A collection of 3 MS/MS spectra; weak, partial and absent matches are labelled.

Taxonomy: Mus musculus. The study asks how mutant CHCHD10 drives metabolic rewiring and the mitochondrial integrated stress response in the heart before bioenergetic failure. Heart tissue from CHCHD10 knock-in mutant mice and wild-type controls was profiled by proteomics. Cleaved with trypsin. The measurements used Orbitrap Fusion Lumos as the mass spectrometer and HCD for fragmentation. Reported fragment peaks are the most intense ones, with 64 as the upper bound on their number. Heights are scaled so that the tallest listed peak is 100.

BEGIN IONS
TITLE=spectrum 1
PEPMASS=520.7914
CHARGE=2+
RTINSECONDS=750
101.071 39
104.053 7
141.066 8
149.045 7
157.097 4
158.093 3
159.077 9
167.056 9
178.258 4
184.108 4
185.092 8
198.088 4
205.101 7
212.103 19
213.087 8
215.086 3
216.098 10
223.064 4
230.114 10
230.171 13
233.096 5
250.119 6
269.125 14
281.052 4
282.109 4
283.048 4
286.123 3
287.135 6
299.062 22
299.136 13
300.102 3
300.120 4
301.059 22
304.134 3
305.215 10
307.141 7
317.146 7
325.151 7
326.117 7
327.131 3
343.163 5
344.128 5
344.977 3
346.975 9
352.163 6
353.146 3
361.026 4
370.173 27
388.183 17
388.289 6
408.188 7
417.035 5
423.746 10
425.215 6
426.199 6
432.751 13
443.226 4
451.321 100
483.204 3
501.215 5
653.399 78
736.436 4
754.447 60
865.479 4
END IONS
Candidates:
  ASQTMAK[+304.2071]: more likely than not, 80%
  something unlisted: less likely, 20%
Peak identities:
imm. Q	101.071
imm. M	104.053
b2-H2O	141.066
b2	159.077
internal SQ-H2O	198.088
internal TM-CO	205.101
internal QT-H2O	212.103
internal TM-H2O	215.086
internal SQ	216.098
internal QT	230.114
internal TM	233.096
b3-H2O	269.125
internal TMA-H2O	286.123
b3	287.135
internal SQT-H2O	299.136
internal TMA	304.134
tag ion	305.215
internal SQT	317.146
b4-H2O	370.173
b4	388.183
y5-H2O(2+)	432.751
y1	451.321
b5-H2O	501.215
y3	653.399
y4-H2O	736.436
y4	754.447
y5-NH3	865.479

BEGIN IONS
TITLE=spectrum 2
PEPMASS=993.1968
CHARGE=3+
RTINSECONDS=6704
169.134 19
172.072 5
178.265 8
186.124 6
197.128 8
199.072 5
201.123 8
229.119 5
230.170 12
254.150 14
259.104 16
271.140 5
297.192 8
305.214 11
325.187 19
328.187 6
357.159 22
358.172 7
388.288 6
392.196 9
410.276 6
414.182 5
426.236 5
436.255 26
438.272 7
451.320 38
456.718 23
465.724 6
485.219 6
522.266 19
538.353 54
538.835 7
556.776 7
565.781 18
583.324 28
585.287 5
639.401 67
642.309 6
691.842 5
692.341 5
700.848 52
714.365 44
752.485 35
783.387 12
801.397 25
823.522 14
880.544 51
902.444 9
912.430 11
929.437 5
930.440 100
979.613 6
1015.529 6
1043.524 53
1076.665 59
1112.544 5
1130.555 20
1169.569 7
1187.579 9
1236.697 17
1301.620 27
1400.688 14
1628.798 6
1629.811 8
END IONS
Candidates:
  [+304.2071]-MFMSELSGNVIDIC[+57.0215]PVGALTSK[+304.2071]: almost certain, 99%
Intensity explained: 80%; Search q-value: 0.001; Stretches of unproven order: I11-D12
Peak identities:
internal PV-CO	169.134
internal GN	172.072
internal PV	197.128
internal LS	201.123
internal ID	229.119
internal PVG	254.150
internal SGN	259.104
internal GNV	271.140
tag ion	305.214
internal PVGA	325.187
internal VID	328.187
internal C[+57.0215]PV	357.159
internal SGNV	358.172
internal C[+57.0215]PVG	414.182
b1	436.255
internal PVGAL	438.272
y1	451.320
y2	538.353
y8(2+)	538.835
b2	583.324
y3	639.401
b3	714.365
y4	752.485
b4-H2O	783.387
b4	801.397
y5	823.522
y6	880.544
a5	902.444
b5-H2O	912.430
b5	930.440
y7	979.613
a6	1015.529
b6	1043.524
y8	1076.665
b7-H2O	1112.544
b7	1130.555
b8-H2O	1169.569
b8	1187.579
y9	1236.697
b9	1301.620
b10	1400.688
b12	1628.798
b12 isotope	1629.811

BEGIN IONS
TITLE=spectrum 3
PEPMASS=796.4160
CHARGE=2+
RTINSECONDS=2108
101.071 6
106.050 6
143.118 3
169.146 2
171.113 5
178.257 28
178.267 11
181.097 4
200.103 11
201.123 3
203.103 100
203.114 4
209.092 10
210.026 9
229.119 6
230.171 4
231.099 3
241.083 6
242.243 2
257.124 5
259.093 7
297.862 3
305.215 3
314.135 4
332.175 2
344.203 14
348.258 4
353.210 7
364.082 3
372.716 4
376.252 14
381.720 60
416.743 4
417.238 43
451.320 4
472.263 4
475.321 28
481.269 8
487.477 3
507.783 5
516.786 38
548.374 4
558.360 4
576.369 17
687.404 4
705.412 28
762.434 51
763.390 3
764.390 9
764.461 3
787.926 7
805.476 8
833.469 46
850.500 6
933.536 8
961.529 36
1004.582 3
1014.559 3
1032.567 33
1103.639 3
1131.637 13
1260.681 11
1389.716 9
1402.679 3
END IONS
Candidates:
  [+304.2071]-AVTEGAQAVEEPS: almost certain, 99%
Intensity explained: 61%; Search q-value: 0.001; Stretches of unproven order: none
Peak identities:
imm. Q	101.071
y1	106.050
internal AV-CO	143.118
internal AV	171.113
internal AQ	200.103
internal VT	201.123
y2	203.103
internal VE	229.119
internal TE	231.099
internal EE-H2O	241.083
internal GAQ	257.124
internal EE	259.093
tag ion	305.215
y3-H2O	314.135
a1	348.258
b1	376.252
b2	475.321
a3	548.374
b3-H2O	558.360
b3	576.369
b4-H2O	687.404
b4	705.412
b5	762.434
a6	805.476
b6	833.469
a7	933.536
b7	961.529
b8-H2O	1014.559
b8	1032.567
a9	1103.639
b9	1131.637
b10	1260.681
b11	1389.716